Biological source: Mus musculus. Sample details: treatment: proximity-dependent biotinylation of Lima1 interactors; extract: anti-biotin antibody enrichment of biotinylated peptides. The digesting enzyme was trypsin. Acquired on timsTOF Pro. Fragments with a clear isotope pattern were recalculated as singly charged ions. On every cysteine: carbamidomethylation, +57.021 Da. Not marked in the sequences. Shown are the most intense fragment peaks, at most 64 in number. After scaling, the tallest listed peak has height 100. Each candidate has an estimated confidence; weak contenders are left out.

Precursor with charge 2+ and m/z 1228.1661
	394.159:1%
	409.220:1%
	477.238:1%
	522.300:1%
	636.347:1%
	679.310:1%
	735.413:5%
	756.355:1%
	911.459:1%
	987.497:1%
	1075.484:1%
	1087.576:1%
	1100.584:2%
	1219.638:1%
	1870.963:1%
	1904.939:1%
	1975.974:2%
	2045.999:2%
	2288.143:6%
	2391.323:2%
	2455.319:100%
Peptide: ALSHLNVPVTVVLDAAVGYIM(+15.99)EK
Assignment confidence: 0.60
Also possible: something else (0.40)
Measured neutral mass: 2454.318 Da
Assigned peaks:
mz,ion
2455.319,precursor
735.413,b7
756.355,y6
636.347,b6
522.300,b5
409.220,b4
1219.638,precursor-NH3^2